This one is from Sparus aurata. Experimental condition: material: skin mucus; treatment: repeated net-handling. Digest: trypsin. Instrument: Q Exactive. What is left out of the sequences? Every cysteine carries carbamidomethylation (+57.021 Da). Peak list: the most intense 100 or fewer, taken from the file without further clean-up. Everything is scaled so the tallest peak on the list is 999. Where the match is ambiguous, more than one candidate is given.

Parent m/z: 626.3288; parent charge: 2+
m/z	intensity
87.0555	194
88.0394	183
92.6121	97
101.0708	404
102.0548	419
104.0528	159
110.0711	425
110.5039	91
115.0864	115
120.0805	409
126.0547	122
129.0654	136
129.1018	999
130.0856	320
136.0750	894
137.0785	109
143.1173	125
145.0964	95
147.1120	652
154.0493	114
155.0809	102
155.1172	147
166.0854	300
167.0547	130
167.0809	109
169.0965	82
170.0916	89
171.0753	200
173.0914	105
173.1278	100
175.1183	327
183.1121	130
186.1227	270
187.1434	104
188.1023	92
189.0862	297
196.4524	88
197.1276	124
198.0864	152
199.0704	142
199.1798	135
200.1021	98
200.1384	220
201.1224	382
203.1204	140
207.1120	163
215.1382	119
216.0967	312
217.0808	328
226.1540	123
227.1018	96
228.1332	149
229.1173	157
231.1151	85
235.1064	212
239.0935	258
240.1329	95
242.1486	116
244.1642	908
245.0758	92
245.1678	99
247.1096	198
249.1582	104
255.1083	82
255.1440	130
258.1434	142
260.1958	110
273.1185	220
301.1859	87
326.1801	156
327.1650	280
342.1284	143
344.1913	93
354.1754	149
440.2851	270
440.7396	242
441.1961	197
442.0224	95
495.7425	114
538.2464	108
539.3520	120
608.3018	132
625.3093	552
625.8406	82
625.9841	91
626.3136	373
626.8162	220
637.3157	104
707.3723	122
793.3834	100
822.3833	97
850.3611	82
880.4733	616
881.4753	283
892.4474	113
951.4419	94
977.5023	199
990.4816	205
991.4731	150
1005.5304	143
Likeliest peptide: QSGVPEDVPVPK, highly likely, 90%
Chemical formula: C55H90N14O19 | Monoisotopic mass: 1250.6507 Da | Share of listed intensity explained: 37% | Bonds covered: 7 of 11 | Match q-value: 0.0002 | Protein: Cyclin-dependent kinase 12 (CDK12, A0A671XFR8) | Protein positions: 1031-1042 | Protein's organism: Sparus aurata | Residues whose order the peaks leave open: Q1-S2, P5-D7, P9-V10
Peak identities:
imm. D 88.0394
a1 101.0708
imm. E 102.0548
y1-H2O 129.1018
y1-NH3 130.0856
y1 147.1120
a2 188.1023
b2-H2O 198.0864
b2-NH3 199.0704
b2 216.0967
y2-H2O 226.1540
y2 244.1642
y2 M+1 245.1678
b3-H2O 255.1083
b3 273.1185
int. PED 342.1284
b4-H2O 354.1754
y4 440.2851
y8^2 440.7396
int. VPED 441.1961
int. PEDVP 538.2464
y5 539.3520
int. PEDVPV 637.3157
y8 880.4733
y8 M+1 881.4753
b10-H2O 990.4816